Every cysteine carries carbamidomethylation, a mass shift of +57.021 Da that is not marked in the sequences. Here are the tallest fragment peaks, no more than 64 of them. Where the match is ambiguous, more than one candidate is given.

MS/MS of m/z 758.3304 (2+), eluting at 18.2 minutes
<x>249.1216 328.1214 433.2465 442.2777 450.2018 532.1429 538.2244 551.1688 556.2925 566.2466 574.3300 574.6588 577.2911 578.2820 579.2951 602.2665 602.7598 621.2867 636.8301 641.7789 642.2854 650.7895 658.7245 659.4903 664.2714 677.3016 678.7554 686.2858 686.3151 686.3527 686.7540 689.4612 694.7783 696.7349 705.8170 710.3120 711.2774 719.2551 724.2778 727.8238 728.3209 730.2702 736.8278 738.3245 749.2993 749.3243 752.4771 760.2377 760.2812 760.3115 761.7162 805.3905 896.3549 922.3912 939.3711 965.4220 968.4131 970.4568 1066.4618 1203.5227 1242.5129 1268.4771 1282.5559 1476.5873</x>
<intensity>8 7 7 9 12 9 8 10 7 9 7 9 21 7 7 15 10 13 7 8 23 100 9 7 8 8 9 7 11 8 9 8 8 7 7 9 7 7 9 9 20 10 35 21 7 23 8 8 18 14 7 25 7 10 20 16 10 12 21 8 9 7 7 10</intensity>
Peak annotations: y5 577.29, y7 +PM 805.39, y8 +C 965.42, y9 +T 1066.46, y10 +H 1203.52, y10^2+ 602.27, y11^2+ +P 650.79, y12^2+ +A 686.32, b4 450.20, b6 +TC 711.28, b8 +PM 939.37, y11-H2O 1282.56, y11-H2O^2+ 641.78, y11-NH3^2+ 642.29, y12-H2O^2+ 677.30, p-H2O^2+ 749.32
Interpretation: [Carbamyl]-TAPHTCPMPTMTK [85%]
Elemental formula: C62H102N18O20S3
Theoretical neutral mass: 1514.6680 Da
Mass error: -14.3 ppm
Bond coverage: 7 of 12
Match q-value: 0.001
Precursor neutral mass: 1514.646 Da
Order not shown by the fragments: P7-M8, P9-K13

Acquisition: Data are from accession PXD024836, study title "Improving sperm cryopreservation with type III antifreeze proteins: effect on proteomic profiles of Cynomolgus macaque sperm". Conditions of this sample: organism: Macaca fascicularis; material: sperm. For digestion, trypsin was used. Instrument of acquisition: timsTOF Pro.